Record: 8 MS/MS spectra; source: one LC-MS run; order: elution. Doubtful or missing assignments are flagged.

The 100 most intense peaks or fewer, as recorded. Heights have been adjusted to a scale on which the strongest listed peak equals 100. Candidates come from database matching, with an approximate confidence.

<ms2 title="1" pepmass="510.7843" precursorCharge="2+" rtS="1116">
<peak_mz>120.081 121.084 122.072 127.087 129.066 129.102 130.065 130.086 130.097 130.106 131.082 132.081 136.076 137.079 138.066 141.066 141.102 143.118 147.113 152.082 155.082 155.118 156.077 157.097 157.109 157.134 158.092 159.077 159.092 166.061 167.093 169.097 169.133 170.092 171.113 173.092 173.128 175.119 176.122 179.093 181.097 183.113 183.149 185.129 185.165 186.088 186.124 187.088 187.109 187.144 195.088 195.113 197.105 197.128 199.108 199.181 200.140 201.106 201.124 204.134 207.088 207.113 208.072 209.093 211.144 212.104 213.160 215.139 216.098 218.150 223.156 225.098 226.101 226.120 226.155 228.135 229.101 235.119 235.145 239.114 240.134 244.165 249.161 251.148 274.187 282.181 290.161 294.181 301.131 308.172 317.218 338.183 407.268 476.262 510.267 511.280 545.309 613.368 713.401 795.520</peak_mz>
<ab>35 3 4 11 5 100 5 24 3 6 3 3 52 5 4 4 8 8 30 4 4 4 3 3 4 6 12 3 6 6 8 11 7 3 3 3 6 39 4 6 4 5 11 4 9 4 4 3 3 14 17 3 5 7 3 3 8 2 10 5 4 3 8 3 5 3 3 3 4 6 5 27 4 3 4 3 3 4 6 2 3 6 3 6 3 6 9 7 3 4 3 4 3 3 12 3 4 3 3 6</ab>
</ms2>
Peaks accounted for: 147.113 [y1], 218.150 [y2], 317.218 [y3], 545.309 [y5], 713.401 [y7], 195.088 [b2], 308.172 [b3], 476.262 [b5], 129.102 [y1-H2O], 130.086 [y1-NH3], 200.140 [y2-H2O], 201.124 [y2-NH3], 290.161 [b3-H2O], 167.093 [a2]
Likeliest peptide: HGLPAPMVAK
ID confidence: 0.90

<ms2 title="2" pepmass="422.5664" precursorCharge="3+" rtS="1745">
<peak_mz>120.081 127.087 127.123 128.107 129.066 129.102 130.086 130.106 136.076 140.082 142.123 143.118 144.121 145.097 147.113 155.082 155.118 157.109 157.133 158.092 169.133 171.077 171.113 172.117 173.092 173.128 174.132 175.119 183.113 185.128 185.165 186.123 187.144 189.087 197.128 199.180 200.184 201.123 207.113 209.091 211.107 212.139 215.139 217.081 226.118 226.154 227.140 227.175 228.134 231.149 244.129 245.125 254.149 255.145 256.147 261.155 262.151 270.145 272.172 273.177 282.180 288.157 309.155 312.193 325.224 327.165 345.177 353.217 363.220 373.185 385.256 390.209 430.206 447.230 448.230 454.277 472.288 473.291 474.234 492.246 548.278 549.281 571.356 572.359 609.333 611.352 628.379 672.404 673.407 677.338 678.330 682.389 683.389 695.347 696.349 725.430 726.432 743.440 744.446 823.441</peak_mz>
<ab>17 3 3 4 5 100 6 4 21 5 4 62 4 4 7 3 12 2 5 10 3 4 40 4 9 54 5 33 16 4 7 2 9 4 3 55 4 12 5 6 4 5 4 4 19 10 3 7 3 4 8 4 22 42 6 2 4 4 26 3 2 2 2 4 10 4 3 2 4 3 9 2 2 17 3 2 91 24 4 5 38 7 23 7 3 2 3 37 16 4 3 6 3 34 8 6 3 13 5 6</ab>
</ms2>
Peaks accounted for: 175.119 [y1], 262.151 [y2], 390.209 [y3], 447.230 [y4], 548.278 [y5], 695.347 [y6], 823.441 [y7], 227.175 [b2], 157.109 [y1-H2O], 158.092 [y1-NH3], 245.125 [y2-NH3], 373.185 [y3-NH3], 430.206 [y4-NH3], 677.338 [y6-H2O], 199.180 [a2], 327.165 [int TDK-H2O], 345.177 [int TDK], 492.246 [int TDKF], 120.081 [Imm-F], 200.184 [a2 13C], 448.230 [y4 13C], 549.281 [y5 13C], 696.349 [y6 13C]
Likeliest peptide: IITDKFTGQSR
ID confidence: 0.99

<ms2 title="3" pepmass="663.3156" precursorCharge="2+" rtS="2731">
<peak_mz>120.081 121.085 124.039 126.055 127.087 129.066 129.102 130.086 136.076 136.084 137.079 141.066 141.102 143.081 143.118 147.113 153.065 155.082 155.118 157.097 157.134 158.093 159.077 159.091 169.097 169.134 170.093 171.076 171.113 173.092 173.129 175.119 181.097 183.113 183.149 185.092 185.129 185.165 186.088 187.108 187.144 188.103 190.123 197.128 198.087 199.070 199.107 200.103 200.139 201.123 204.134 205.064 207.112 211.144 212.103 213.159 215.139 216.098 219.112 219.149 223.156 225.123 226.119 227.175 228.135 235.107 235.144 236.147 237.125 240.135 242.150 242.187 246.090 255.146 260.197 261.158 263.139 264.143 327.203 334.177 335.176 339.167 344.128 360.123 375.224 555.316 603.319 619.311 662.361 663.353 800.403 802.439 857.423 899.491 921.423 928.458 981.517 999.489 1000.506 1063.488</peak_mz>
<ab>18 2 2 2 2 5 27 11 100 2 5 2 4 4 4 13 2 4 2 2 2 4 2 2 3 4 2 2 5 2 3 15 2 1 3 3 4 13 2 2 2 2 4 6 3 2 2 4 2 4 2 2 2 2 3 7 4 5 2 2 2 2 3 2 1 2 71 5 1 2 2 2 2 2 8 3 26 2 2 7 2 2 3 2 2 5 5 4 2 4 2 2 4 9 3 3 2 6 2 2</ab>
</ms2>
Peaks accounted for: 147.113 [y1], 260.197 [y2], 375.224 [y3], 603.319 [y5], 921.423 [y8], 1063.488 [y10], 263.139 [b2], 334.177 [b3], 129.102 [y1-H2O], 130.086 [y1-NH3], 242.187 [y2-H2O], 857.423 [y8-CH4SO], 928.458 [y9-CH4SO], 999.489 [y10-CH4SO], 235.144 [a2], 129.066 [int AG], 143.081 [int AA], 143.118 [int VA-CO], 171.113 [int VA], 200.103 [int AAG], 205.064 [int GM(ox)], 212.103 [int NP], 242.150 [int VAA], 344.128 [int PMD], 136.076 [Imm-Y], 137.079 [Imm-Y 13C], 236.147 [a2 13C], 264.143 [b2 13C]
Likeliest peptide: YVAAGM(ox)NPMDLK
ID confidence: 0.65
Competing matches: YVAAGMNPM(ox)DLK - 0.30

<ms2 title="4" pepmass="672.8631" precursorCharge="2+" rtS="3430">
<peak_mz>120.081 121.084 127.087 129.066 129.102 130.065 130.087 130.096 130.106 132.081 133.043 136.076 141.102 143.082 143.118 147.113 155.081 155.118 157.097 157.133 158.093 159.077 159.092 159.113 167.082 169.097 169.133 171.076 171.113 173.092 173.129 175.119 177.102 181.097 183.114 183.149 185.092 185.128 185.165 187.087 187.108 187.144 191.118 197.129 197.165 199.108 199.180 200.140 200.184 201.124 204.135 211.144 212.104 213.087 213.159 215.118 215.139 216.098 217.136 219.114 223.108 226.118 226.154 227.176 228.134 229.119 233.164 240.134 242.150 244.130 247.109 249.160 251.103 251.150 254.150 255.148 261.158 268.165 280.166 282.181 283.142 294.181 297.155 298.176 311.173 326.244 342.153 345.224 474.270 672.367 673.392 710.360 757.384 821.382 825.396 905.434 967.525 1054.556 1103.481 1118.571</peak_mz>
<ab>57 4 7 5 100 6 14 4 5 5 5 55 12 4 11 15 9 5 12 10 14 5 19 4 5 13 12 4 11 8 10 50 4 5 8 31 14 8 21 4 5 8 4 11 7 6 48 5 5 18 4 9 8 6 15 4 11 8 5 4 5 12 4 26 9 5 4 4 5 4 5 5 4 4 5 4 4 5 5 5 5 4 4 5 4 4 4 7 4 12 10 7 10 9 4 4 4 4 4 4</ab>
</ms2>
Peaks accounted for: 175.119 [y1], 345.224 [y3], 474.270 [y4], 821.382 [y7], 227.176 [b2], 158.093 [y1-NH3], 757.384 [y7-CH4SO], 967.525 [y9-CH4SO], 1054.556 [y10-CH4SO], 199.180 [a2], 200.184 [a2 13C]
Likeliest peptide: LISPIAM(ox)EEGLR
ID confidence: 0.99

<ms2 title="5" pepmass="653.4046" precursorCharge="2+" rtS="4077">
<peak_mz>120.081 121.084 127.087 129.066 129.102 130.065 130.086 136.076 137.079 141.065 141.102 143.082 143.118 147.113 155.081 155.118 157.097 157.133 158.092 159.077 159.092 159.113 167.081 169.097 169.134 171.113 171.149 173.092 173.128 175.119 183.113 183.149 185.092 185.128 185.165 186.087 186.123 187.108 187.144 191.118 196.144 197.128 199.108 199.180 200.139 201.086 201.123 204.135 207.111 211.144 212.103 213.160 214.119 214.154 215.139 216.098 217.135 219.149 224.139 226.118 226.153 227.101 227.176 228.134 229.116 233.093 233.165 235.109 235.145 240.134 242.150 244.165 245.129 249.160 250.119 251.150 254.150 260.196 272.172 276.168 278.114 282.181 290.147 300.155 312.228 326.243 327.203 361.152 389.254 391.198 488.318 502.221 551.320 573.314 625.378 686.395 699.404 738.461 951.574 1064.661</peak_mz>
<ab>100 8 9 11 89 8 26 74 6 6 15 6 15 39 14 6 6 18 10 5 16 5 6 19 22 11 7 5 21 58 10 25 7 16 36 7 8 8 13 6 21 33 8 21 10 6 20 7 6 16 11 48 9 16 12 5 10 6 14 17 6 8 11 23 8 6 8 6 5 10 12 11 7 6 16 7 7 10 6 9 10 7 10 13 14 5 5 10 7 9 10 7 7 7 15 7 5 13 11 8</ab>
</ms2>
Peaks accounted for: 175.119 [y1], 276.168 [y2], 389.254 [y3], 488.318 [y4], 625.378 [y5], 738.461 [y6], 951.574 [y8], 1064.661 [y9], 242.150 [b2], 158.092 [y1-NH3], 224.139 [b2-H2O], 551.320 [b5-NH3], 214.154 [a2]
Likeliest peptide: QLLNVLHVITR
ID confidence: 0.90

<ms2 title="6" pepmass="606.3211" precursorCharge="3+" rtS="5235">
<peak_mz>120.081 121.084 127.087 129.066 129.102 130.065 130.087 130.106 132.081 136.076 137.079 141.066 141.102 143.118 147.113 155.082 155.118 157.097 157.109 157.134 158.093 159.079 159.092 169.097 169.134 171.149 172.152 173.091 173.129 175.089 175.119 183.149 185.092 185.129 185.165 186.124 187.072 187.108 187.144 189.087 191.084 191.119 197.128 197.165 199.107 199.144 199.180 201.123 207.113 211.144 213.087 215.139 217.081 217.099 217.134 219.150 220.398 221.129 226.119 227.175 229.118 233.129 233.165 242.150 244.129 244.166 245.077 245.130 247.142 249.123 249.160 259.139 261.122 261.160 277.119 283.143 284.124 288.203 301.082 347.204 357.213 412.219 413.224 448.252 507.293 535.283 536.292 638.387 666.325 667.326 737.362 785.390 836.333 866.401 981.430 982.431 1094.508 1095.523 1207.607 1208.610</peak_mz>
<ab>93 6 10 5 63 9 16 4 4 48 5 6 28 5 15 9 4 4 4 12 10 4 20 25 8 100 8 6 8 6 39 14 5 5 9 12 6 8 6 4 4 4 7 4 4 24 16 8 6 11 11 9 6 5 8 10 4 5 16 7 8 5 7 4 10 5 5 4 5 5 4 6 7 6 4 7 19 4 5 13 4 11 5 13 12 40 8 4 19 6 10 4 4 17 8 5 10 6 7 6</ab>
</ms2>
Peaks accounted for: 175.119 [y1], 347.204 [y3], 448.252 [y4], 535.283 [y5], 666.325 [y6], 737.362 [y7], 866.401 [y8], 981.430 [y9], 1094.508 [y10], 1207.607 [y11], 199.144 [b2], 157.109 [y1-H2O], 158.093 [y1-NH3], 259.139 [y2-NH3], 171.149 [a2], 284.124 [int PAD], 357.213 [int DKL], 412.219 [int PADK], 638.387 [int PADKLL], 172.152 [a2 13C], 413.224 [int PADK 13C], 667.326 [y6 13C], 982.431 [y9 13C], 1208.610 [y11 13C]
Likeliest peptide: VVPADKLLDEAMSTATR
ID confidence: 0.99

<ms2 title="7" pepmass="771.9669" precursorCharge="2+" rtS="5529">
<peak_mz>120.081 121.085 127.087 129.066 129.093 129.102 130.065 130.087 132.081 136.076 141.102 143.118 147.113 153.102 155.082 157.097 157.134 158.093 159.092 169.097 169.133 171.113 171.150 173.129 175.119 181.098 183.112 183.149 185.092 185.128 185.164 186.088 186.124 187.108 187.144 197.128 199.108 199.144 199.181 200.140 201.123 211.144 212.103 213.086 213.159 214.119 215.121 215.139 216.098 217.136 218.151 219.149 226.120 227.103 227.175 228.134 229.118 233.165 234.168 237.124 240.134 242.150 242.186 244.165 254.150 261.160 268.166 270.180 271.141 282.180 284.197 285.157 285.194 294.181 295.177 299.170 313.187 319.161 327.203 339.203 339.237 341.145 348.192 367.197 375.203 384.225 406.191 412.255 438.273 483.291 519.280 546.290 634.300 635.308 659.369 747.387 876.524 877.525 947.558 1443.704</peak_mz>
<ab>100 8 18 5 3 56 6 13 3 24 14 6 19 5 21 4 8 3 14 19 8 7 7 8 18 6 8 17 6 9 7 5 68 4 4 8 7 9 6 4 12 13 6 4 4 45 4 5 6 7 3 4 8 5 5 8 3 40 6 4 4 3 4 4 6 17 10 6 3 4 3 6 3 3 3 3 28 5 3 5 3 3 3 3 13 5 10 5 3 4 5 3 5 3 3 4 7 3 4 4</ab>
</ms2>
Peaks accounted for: 147.113 [y1], 218.151 [y2], 876.524 [y8], 947.558 [y9], 214.119 [b2], 313.187 [b3], 412.255 [b4], 483.291 [b5], 129.102 [y1-H2O], 130.087 [y1-NH3], 200.140 [y2-H2O], 201.123 [y2-NH3], 295.177 [b3-H2O], 186.124 [a2], 285.194 [a3], 270.180 [int VVA], 282.180 [int IAP], 284.197 [int VAI], 348.192 [int YLA], 546.290 [int PTYLA], 136.076 [Imm-Y], 215.121 [b2 13C], 877.525 [y8 13C]
Likeliest peptide: NVVVAIAPTYLALAK
ID confidence: 0.99

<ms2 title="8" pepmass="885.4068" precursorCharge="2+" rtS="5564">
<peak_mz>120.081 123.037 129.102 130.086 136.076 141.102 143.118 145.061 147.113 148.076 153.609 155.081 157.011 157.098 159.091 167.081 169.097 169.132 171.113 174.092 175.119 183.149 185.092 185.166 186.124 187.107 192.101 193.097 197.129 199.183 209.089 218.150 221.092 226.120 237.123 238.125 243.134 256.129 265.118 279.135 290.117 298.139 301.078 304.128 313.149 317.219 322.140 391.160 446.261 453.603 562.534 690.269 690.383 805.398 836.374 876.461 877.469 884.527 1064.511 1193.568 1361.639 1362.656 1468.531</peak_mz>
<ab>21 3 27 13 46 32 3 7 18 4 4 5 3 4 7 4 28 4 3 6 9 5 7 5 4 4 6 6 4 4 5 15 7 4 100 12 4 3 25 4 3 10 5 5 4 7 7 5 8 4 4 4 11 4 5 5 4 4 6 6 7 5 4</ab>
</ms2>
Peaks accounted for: 147.113 [y1], 218.150 [y2], 317.219 [y3], 446.261 [y4], 690.383 [y6], 876.461 [y8], 1064.511 [y10], 1193.568 [y11], 1361.639 [y13], 265.118 [b2], 322.140 [b3], 129.102 [y1-H2O], 130.086 [y1-NH3], 304.128 [b3-H2O], 391.160 [b4-H2O], 237.123 [a2], 141.102 [int PA-CO], 143.118 [int VA-CO], 145.061 [int GS], 157.098 [int SP-CO], 167.081 [int SP-H2O], 169.097 [int PA], 171.113 [int VA], 185.092 [int SP], 193.097 [int YG-CO], 221.092 [int YG], 243.134 [int LE], 256.129 [int SPA], 298.139 [int PAE], 313.149 [int GSPA], 136.076 [Imm-Y], 238.125 [a2 13C], 877.469 [y8 13C]
Likeliest peptide: TYGSPAEGMADMLEVAK
ID confidence: 0.99

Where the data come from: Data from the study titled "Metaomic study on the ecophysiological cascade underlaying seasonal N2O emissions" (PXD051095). Long-term metaproteomics, resolved with metagenomes, was combined with ex situ kinetic tests to study the ecophysiology of a nitrous oxide (N2O)-emitting wastewater treatment plant community across seasons. The aim was to find the environmental and operational triggers of nitrification imbalance that lead to N2O emissions. Runs are activated sludge biomass samples collected over time. Bead-beating in TEAB/NaDOC/B-PER, TCA precipitation, urea, DTT/IAA, trypsin digestion, HLB SPE; nanoLC C18 150-min gradient on Q Exactive Plus, DDA top10 HCD. Conditions of this sample: organism: wastewater treatment plant microbial community; extract: total protein, tryptic peptides. Digestion: trypsin. The measurements used Q Exactive Plus as the mass spectrometer and HCD for fragmentation.